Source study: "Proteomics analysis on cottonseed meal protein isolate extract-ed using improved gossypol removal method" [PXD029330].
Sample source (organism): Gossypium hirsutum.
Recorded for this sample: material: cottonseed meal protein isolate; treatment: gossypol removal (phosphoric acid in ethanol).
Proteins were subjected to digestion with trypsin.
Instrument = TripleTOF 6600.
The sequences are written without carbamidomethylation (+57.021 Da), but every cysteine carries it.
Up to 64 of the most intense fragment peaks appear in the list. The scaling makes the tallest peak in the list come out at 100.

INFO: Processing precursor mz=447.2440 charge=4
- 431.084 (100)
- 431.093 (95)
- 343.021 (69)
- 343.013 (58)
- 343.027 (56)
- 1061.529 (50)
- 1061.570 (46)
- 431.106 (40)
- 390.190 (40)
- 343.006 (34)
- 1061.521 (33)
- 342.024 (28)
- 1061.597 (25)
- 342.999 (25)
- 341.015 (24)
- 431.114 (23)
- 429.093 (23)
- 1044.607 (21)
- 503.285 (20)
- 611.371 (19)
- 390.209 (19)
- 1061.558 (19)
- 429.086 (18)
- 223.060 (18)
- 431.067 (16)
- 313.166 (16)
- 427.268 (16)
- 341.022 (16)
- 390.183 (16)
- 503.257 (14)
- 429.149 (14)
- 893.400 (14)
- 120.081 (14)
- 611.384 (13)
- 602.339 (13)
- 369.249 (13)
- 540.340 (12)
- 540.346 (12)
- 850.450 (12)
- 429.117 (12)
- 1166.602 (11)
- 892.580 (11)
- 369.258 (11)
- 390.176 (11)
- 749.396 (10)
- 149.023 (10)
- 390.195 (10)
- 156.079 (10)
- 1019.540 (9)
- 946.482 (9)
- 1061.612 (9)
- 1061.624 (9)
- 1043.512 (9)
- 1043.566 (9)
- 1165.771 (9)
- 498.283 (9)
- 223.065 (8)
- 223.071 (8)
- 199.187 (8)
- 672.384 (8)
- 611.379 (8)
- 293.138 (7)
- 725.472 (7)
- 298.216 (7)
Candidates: {"IAILEANPNTFVLPHH": 0.90}
PTMs: none
Formula: C83H128N22O22
Monoisotopic mass: 1784.9574 Da
Precursor mass error: -5.8 ppm
Explained intensity: 14%
Backbone bonds with an ion: 10 of 15
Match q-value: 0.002
Neutral mass: 1784.947 Da
Termini: one end was not made by the enzyme
Fragment matches: 120.081 -> imm(F), 156.079 -> y1+, 293.138 -> y2+, 298.216 -> b3+, 390.190 -> y3+, 540.340 -> b5+, 602.339 -> y5+, 611.379 -> b6+, 749.396 -> y6+, 850.450 -> y7+, 946.482 -> y8-H2O+, 1019.540 -> b10-H2O+, 1061.558 -> y9+, 1166.602 -> b11-H2O+